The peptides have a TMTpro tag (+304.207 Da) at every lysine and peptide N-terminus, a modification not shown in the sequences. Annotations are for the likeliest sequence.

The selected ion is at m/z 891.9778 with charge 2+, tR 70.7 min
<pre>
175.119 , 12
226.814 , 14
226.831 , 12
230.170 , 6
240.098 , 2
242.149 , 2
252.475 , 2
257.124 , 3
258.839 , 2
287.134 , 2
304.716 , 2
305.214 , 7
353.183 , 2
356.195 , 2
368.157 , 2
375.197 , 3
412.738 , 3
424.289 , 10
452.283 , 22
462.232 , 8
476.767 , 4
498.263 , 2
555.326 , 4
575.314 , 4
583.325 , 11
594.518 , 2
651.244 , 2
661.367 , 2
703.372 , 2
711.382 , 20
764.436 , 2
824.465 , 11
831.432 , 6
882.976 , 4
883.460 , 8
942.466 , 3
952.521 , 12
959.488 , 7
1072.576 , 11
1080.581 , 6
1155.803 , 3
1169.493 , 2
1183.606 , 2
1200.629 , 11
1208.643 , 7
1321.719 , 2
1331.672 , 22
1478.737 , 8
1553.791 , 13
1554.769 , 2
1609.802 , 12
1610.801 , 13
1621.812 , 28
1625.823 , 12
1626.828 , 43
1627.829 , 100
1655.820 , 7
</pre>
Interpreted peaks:
175.12 y1 +R
375.20 y3 +AE
462.23 y4 +S
575.31 y5 +I
703.37 y6 +Q
831.43 y7 +Q
959.49 y8 +Q
1072.58 y9 +L
1200.63 y10 +Q
1331.67 y11 +M
452.28 b1 +F
583.33 b2 +M
711.38 b3 +Q
824.47 b4 +L
952.52 b5 +Q
1080.58 b6 +Q
1208.64 b7 +Q
1321.72 b8 +I
287.13 y2-NH3
942.47 y8-NH3
1183.61 y10-NH3
424.29 a1
555.33 a2
882.98 precursor-H2O++
883.46 precursor-NH3++
498.26 int. QLQQ
305.21 tag ion
Sequence: FMQLQQQISAER (0.99)
Monoisotopic mass: 1781.9419 Da; Intensity explained: 42%; Cleavages seen: 10 of 11; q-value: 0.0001; Neutral mass: 1781.941 Da; Order not shown by the fragments: A10-E11

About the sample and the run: For digestion, trypsin was used. For these measurements the instrument was Orbitrap Fusion Lumos.